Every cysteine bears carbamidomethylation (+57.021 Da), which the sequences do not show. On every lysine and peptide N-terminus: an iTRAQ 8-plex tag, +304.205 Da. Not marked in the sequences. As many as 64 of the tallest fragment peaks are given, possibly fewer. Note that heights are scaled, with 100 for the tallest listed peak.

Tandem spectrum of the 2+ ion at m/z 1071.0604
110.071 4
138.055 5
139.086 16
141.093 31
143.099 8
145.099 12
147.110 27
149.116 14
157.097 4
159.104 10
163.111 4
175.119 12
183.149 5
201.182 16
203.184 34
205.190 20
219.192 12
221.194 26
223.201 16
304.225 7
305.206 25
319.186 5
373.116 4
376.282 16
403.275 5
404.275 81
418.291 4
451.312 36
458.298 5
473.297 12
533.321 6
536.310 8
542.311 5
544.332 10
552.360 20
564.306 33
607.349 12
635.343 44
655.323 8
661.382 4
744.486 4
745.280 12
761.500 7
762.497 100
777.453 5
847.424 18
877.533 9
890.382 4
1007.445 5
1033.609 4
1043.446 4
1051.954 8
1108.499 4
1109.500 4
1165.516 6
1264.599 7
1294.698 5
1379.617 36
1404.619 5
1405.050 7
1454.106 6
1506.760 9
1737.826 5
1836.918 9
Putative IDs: {"VCAPDCTGVDPLTK": "99%"}
PTMs: only the fixed ones; Formula: C77[13C]14H153N23[15N]2O29S2; Monoisotopic mass: 2140.1118 Da; Explained intensity: 52%; Observed mass: 2140.106 Da; Specificity: one end was not made by the enzyme; Residues the ladder does not order: P4-D5, P11-L12
Peak assignments: y1 at 451.312 | y2 at 552.360 | y4 at 762.497 | y5 at 877.533 | y7 at 1033.609 | y9 at 1294.698 | y11 at 1506.760 | y13 at 1737.826 | b1 at 404.275 | b2 at 564.306 | b3 at 635.343 | b5 at 847.424 | b6 at 1007.445 | b7 at 1108.499 | b8 at 1165.516 | b9 at 1264.599 | b10 at 1379.617 | y4-H2O at 744.486 | a1 at 376.282 | a2 at 536.310 | a3 at 607.349 | internal GV at 157.097 | internal PDC at 373.116 | b7 isotope at 1109.500

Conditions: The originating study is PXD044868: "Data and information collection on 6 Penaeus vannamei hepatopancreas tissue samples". The origin of the sample is Penaeus vannamei. Conditions of this sample: material: hepatopancreas; treatment: white spot syndrome virus infection; time: 12 h post infection. Peptides were produced with trypsin as the protease. Analysis was carried out on Q Exactive HF.